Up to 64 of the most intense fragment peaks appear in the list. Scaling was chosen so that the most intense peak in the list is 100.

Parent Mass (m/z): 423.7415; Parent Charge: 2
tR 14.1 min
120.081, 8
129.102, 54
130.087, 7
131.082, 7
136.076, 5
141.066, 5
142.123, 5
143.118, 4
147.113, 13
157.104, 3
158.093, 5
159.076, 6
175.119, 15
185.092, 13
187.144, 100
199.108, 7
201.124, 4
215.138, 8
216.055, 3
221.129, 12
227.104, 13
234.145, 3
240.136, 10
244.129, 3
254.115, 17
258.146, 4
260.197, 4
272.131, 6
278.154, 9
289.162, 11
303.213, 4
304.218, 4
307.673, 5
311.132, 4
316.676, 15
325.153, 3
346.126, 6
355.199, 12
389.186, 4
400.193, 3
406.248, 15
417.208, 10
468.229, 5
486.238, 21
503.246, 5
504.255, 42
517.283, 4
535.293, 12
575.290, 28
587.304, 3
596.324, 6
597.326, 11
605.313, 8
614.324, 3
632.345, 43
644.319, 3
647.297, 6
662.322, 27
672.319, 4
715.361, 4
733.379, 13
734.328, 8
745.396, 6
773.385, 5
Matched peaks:
m/z 187.144: a2
m/z 129.102: y1-H2O
m/z 632.345: y5
m/z 486.238: internal-PEKM
m/z 316.676: y5 2+
m/z 406.248: y3
m/z 147.113: y1
m/z 535.293: y4
m/z 355.199: internal-PEK
m/z 278.154: y2
m/z 215.138: b2
m/z 130.087: y1-NH3
m/z 307.673: y5-H2O 2+
m/z 517.283: y4-H2O
m/z 389.186: internal-EKM
First choice: TIPEKMK (0.95)
Modified residues: none
Chemical formula: C37H67N9O11S
Calculated monoisotopic mass: 845.4681 Da
Error: +0.4 ppm
Share of listed intensity explained: 45%
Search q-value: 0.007
Observed mass: 845.468 Da

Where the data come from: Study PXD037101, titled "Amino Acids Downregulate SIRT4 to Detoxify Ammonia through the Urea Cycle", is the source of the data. The sample under study is from Mus musculus. Sample details: material: liver; extract: carbamyl-lysine peptide immunoenrichment. Digestion of the proteins employed trypsin. Mass spectrometer: Orbitrap Fusion Lumos. Fragmentation method: HCD.